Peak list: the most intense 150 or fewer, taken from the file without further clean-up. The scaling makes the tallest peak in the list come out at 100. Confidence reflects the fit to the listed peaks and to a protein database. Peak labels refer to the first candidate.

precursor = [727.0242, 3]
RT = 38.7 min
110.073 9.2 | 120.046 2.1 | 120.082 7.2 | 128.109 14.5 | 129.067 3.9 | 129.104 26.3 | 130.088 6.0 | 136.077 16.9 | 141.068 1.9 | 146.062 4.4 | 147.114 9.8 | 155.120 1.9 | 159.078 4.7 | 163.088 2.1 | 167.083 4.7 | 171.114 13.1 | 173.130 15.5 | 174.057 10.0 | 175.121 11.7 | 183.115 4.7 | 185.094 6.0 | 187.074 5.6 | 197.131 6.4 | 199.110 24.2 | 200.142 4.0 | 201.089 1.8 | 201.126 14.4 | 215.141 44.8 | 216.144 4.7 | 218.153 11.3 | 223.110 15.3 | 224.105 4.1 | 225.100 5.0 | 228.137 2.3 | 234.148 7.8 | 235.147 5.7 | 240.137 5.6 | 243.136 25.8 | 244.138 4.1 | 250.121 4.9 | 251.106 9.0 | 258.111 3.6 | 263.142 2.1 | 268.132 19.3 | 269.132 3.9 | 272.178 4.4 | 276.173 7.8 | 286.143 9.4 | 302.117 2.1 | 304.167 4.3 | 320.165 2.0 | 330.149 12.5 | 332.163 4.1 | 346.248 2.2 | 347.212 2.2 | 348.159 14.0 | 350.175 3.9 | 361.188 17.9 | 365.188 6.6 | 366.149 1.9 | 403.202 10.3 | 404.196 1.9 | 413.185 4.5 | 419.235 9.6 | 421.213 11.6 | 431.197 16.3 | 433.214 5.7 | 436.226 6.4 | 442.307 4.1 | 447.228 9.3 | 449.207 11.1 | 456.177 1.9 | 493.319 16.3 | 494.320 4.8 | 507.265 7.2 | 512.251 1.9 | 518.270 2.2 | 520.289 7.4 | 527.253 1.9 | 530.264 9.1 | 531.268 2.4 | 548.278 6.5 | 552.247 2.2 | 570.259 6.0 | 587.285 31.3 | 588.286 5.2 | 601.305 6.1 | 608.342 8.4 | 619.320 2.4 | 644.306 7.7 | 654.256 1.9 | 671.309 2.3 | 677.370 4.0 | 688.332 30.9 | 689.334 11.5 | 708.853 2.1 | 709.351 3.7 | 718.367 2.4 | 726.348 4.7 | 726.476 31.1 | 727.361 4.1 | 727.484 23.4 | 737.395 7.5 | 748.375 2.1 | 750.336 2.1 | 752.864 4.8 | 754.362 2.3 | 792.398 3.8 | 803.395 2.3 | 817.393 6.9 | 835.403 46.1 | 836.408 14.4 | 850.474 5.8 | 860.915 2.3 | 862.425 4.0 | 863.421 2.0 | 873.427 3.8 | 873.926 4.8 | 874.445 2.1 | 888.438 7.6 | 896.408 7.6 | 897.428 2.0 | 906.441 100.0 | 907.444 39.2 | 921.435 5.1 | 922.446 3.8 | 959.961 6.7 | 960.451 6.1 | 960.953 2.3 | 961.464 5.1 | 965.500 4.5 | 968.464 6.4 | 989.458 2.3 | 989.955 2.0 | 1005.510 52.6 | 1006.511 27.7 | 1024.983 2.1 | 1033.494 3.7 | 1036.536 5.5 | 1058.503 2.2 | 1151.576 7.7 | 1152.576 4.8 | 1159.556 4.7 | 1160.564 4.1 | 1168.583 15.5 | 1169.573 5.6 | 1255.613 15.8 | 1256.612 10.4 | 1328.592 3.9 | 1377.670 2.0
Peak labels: y8 at 906.441, y9 at 1005.510, y7 at 835.403, y8 13C at 907.444, y5 at 587.285, y6 at 688.332, y9 13C at 1006.511, internal TPS-H2O at 268.132, y3 at 361.188, imm. Y at 136.077, y11 at 1255.613, y10 at 1168.583, y7 13C at 836.408, internal PSY at 348.159, internal PSY-H2O at 330.149, y1 at 175.121, internal SYVA at 421.213, y6 13C at 689.334, internal TPSY at 449.207, y11 13C at 1256.612, internal VAFT at 419.235, internal TPS at 286.143, internal PSYV at 447.228, y8-H2O at 888.438, imm. F at 120.082, y7-H2O at 817.393, y5-NH3 at 570.259, y5 13C at 588.286, y2 at 304.167, internal SYV-H2O at 332.163, internal SYV at 350.175, a2 at 258.111, y6-NH3 at 671.309, internal PSYVA at 518.270, internal AFT at 320.165
Rank 1: (ac)-DQGNRITPSYVAFTPEGER, 99%
Modifications: acetylation on the N-terminus
Calculated mass: 2178.0342 Da
Share of listed intensity explained: 44%
Organism: Homo sapiens

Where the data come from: The sample analysed here came from Homo sapiens. Fragmentation: HCD.